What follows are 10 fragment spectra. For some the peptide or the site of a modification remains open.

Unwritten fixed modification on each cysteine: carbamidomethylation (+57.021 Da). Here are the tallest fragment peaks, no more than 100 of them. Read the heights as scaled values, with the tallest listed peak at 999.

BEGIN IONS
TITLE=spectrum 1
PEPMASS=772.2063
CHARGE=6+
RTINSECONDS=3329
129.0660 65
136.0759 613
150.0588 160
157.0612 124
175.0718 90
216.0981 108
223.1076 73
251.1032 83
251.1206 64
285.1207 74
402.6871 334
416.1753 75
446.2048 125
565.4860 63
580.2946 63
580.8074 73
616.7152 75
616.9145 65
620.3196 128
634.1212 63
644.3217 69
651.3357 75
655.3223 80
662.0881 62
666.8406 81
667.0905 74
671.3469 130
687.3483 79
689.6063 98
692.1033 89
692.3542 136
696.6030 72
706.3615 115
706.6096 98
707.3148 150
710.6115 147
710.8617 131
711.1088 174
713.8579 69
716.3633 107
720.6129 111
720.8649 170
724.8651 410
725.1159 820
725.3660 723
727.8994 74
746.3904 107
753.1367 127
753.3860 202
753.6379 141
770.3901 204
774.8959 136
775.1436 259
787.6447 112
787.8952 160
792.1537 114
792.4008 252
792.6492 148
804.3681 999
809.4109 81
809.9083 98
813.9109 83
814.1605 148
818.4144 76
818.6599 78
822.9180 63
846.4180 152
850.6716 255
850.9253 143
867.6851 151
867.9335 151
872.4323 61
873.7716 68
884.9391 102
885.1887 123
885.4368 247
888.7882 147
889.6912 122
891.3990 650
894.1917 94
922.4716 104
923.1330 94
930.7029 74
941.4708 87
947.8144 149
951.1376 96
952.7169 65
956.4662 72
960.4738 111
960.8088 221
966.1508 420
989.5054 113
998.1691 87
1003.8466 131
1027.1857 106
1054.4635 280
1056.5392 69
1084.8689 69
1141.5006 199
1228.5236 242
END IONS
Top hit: unknown

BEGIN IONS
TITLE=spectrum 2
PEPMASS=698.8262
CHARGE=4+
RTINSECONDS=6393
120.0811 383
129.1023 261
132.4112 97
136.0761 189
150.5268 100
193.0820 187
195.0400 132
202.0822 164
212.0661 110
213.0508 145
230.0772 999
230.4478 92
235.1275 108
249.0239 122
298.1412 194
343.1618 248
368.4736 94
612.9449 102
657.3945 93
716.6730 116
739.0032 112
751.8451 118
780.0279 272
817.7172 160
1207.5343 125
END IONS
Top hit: DNILGMEKNLYFFTHNFKEEESS (low)
Marked peaks: b2 230.08; F immonium 120.08; b3 343.16; Y immonium 136.08; y2 193.08; a2 202.08; b2-NH3 213.05; y10 1207.53; b2-H2O 212.07

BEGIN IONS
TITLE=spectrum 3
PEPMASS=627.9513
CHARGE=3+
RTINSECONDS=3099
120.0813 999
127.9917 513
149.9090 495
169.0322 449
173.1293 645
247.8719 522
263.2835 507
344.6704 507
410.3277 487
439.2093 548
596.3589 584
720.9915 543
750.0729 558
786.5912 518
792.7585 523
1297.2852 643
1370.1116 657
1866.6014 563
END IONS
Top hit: not identified

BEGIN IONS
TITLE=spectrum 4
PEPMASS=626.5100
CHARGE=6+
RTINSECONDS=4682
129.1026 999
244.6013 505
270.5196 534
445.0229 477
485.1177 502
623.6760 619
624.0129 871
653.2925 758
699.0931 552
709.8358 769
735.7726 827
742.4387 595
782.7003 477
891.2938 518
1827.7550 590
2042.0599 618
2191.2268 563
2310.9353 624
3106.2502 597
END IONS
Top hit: unassigned

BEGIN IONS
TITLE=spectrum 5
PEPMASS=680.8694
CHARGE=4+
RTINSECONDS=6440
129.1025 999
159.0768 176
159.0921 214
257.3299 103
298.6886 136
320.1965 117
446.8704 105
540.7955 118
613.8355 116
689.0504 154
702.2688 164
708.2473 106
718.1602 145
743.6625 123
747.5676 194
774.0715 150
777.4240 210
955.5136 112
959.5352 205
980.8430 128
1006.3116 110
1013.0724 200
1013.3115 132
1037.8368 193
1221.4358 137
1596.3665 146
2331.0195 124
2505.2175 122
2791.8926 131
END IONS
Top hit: no reliable match

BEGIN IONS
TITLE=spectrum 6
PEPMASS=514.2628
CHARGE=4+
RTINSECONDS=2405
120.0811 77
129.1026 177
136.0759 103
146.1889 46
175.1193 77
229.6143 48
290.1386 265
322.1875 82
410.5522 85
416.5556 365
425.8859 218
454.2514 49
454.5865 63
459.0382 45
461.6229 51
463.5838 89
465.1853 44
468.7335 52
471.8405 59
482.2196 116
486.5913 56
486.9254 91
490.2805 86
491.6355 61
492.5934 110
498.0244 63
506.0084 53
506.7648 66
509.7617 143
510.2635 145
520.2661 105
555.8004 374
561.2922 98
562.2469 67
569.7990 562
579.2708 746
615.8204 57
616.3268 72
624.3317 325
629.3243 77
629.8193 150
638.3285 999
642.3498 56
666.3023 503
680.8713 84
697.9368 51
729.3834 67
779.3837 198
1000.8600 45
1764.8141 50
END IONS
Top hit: no reliable match

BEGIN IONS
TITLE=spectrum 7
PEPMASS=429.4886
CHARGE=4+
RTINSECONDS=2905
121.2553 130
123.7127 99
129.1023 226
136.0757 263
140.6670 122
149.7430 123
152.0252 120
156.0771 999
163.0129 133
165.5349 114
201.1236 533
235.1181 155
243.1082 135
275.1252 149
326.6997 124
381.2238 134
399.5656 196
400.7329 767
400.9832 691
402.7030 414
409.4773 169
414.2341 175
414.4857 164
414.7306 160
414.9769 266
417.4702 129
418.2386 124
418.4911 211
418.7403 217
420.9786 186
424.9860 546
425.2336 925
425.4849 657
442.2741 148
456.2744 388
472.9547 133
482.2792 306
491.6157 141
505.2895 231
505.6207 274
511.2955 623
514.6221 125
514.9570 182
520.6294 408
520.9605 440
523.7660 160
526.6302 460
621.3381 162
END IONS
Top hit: DRIKRLEERLYSH (fairly high)
Mass error: -1.3 ppm
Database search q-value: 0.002
Stretches of unproven order: R2-R5, L6-E7, E8-R9, L10-Y11
Marked peaks: y1 156.08; parent-NH3^4 425.23; y12^4 400.73; y12^4 iso1 400.98; parent-NH3^4 iso1 425.48; parent-H2O^4 424.99; b12^3 iso1 520.96; y6^2 402.70; b12^3 520.63; b7^2 456.27; Y immonium 136.08; b9^3 399.57; y8^2 523.77; b11^3 491.62; y2 243.11; b5-NH3^2 326.70

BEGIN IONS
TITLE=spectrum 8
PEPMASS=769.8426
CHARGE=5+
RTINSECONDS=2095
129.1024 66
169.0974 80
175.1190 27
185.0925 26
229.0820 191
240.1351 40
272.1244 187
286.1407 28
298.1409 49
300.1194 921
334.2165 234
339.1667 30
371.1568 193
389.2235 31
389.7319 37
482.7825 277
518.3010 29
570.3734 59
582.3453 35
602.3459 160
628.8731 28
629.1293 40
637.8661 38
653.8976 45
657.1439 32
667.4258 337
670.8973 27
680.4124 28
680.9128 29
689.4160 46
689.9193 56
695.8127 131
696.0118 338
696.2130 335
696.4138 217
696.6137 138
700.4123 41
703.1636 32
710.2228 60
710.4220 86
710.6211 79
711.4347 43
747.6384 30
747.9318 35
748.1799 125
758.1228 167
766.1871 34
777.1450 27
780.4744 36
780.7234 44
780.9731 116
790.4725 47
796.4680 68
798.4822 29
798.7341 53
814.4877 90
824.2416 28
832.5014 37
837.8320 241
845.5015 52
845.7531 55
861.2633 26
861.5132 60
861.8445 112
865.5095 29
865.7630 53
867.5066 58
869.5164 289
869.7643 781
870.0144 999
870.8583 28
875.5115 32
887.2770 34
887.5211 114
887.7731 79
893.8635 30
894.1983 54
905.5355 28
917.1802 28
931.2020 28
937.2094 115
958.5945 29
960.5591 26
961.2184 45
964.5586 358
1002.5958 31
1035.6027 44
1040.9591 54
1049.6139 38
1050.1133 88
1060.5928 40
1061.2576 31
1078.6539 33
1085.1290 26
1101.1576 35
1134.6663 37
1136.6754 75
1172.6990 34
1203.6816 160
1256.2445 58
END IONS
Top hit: no reliable match

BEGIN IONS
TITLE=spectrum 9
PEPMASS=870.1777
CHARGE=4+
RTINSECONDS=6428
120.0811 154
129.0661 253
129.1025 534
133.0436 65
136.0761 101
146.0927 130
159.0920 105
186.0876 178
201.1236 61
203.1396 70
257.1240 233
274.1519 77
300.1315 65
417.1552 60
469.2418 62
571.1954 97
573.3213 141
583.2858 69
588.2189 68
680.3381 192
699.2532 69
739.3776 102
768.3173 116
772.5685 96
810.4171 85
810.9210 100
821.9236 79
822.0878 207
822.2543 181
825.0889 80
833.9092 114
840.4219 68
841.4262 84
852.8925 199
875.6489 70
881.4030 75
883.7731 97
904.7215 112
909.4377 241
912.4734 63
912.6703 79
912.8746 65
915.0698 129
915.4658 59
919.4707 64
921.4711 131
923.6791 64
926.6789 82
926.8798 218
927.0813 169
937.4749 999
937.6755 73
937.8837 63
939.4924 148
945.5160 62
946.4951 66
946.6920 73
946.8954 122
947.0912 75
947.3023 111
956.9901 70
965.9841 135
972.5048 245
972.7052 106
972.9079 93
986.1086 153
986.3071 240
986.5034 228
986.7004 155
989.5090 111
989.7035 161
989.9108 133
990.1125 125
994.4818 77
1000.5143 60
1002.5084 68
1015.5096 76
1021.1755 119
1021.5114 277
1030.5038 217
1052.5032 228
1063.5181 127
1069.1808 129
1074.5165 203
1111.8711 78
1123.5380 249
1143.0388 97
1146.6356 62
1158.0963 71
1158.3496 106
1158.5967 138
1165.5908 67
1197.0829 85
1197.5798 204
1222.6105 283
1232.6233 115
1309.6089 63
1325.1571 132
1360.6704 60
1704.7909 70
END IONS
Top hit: unassigned

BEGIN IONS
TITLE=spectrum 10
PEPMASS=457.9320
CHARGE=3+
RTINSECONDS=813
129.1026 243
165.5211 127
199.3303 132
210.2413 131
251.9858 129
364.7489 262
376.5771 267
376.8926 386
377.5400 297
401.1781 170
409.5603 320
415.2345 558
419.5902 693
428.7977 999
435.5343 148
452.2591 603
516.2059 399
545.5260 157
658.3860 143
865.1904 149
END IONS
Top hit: DERDGRVKRLK (low)
Marked peaks: y7^2 428.80; y10^3 419.59; parent-NH3^3 452.26; b4 516.21; y9^3 376.58; y1-H2O 129.10; b3 401.18

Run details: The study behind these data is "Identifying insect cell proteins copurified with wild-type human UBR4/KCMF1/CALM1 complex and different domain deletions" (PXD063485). The sample material stems from Trichoplusia ni. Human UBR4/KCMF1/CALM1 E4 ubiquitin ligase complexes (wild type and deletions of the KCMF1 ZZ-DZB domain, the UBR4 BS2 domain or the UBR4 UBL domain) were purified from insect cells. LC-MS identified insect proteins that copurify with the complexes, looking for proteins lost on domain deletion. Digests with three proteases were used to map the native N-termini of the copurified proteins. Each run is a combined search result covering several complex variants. The sample: strain: High Five cells; material: purified recombinant human UBR4/KCMF1/CALM1 complex with copurified insect proteins; extract: HisTrap affinity and size-exclusion purification. For digestion, Asp-N was used. Fragment spectra were generated by HCD and measured on Orbitrap Exploris 480.